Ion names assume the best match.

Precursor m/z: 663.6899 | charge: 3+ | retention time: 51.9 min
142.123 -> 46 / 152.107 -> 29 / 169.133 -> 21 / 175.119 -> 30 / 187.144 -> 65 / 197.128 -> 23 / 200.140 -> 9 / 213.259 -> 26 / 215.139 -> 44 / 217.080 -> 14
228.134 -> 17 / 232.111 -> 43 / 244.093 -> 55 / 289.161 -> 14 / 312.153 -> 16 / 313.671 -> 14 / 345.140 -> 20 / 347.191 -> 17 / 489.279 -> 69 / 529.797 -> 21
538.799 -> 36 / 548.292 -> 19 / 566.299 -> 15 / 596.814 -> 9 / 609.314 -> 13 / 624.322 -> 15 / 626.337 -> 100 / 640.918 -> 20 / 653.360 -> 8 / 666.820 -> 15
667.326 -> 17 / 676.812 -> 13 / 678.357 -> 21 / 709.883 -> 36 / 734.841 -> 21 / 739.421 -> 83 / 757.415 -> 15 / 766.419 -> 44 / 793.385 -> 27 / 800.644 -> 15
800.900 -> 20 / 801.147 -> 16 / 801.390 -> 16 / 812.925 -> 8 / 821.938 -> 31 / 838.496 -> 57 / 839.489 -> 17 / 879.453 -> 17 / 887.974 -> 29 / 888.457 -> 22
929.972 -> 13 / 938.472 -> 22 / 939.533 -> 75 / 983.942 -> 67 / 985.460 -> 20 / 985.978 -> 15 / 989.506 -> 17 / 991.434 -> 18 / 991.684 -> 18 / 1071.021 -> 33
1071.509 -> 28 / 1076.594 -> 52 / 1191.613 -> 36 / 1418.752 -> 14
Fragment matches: y1 175.119 | y2 289.161 | y4 489.279 | y5 626.337 | y5 2+ 313.671 | y6 739.421 | y7 838.496 | y8 939.533 | y9 1076.594 | y9 2+ 538.799 | y10 1191.613 | y12 1418.752 | y12 2+ 709.883 | y13 2+ 766.419 | y15 2+ 887.974 | y16 2+ 938.472 | b2 215.139 | y5-NH3 609.314 | y9-H2O 2+ 529.797 | y13-H2O 2+ 757.415 | y14-NH3 2+ 821.938 | y15-NH3 2+ 879.453 | y16-NH3 2+ 929.972 | b2-H2O 197.128 | b3-H2O 312.153 | a2 187.144 | internal-LN-CO 200.140 | internal-TD 217.080 | internal-LN 228.134 | internal-DQ 244.093 | internal-TDQ 345.140
Proposed peptide: LTDQLNLDHTVIHSINR
Estimated probability: 0.99
Chemical formula: C85H141N27O28
Calculated monoisotopic mass: 1988.0439 Da
Mass error: +2.0 ppm
Cleavages seen: 13 of 16
Protein match: Aminopeptidase (DPMN_193970, A0A9D3Y1E4)
Species: Dreissena polymorpha
Order not fixed by the main ion series: D3-Q4, N6-L7, S14-I15

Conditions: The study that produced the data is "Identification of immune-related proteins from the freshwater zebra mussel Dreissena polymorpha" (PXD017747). Taxonomy: Dreissena polymorpha. Proteolysis: trypsin. Source instrument: Q Exactive HF.